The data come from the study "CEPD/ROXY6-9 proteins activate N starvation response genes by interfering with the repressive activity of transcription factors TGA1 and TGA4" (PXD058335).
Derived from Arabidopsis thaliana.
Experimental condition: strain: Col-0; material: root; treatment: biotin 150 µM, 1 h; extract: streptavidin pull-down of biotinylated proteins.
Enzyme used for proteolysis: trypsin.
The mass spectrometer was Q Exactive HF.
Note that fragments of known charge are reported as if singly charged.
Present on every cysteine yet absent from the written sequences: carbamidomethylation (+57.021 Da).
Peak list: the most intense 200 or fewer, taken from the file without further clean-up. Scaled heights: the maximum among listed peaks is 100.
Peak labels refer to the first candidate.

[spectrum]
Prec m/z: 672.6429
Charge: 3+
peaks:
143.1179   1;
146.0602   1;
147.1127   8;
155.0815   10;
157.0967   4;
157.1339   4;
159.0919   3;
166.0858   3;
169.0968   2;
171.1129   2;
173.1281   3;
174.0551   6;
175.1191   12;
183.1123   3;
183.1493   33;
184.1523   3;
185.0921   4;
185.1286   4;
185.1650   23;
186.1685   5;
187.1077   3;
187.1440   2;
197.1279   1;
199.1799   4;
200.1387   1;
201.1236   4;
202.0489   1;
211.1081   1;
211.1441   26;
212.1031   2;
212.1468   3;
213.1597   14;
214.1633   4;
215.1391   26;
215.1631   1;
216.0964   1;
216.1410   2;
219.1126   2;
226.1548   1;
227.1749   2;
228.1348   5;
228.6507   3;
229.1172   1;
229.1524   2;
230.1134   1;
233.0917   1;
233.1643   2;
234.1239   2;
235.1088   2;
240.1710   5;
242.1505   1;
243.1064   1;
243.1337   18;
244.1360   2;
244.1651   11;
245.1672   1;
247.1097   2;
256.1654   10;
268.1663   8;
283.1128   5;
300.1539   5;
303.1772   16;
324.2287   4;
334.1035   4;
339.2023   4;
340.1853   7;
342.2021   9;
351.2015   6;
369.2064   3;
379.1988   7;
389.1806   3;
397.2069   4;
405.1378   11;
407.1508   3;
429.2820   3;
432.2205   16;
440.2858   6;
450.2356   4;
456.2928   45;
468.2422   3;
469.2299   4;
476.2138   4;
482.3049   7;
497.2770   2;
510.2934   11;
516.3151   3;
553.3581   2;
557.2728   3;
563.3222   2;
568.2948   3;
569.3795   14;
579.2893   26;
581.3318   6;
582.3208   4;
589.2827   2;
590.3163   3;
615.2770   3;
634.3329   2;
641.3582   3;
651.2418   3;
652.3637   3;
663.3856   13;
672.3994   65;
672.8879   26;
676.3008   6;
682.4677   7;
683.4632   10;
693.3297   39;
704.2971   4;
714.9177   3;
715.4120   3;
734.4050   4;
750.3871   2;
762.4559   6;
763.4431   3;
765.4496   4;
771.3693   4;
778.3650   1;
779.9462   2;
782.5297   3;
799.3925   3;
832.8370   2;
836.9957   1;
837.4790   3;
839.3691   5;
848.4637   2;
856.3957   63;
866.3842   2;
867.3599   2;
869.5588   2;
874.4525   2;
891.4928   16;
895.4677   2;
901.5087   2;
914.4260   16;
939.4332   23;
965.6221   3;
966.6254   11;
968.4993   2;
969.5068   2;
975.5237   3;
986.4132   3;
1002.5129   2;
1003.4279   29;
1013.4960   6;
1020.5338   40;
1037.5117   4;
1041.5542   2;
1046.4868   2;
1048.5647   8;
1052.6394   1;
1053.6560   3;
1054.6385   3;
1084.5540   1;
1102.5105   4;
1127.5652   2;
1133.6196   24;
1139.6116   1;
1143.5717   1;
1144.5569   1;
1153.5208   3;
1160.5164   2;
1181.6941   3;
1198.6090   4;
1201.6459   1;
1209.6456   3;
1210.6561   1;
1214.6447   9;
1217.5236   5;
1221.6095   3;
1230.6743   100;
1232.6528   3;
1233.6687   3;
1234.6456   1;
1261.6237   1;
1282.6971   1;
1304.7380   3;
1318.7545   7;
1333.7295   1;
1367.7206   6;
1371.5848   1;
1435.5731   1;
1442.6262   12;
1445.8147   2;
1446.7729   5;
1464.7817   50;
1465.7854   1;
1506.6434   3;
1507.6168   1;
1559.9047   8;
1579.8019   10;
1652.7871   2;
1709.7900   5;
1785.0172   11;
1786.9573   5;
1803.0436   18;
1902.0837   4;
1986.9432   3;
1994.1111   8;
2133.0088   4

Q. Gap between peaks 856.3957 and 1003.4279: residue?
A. The residue matching the gap of 147.0322 is methionine (M) with oxidation, residue mass 147.0354.

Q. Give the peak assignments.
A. 856.3957 (y6) | 693.3297 (y5) | 1003.4279 (y7) | 579.2893 (y4) | 215.1391 (a2) | 939.4332 (y7-CH4SO) | 243.1337 (b2) | 432.2205 (y3) | 303.1772 (y2) | 914.4260 (b8) | 1442.6262 (y11-CH4SO) | 175.1191 (y1) | 510.2934 (b5) | 405.1378 (int. AW[+31.9898]D) | 268.1663 (int. GPI) | 379.1988 (b4-H2O) | 581.3318 (b6) | 676.3008 (y5-NH3) | 1013.4960 (b9) | 300.1539 (b3) | 839.3691 (y6-NH3) | 1709.7900 (y14-CH4SO) | 1217.5236 (y9) | 397.2069 (b4) | 339.2023 (int. GPIA) | 1102.5105 (y8) | 615.2770 (int. PIAW[+31.9898]D) | 799.3925 (b7) | 1153.5208 (y9-CH4SO) | 1506.6434 (y11) | 986.4132 (y7-NH3) | 159.0919 (Imm-W) | 216.1410 (a2 13C) | 244.1360 (b2 13C) | 563.3222 (b6-H2O)

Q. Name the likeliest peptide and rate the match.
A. LEGPIAW[+31.9898]DVM[+15.9949]YNFEQR (prob. 90%)

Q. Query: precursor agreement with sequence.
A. -1.3 ppm, based on a calculated m/z of 672.6438.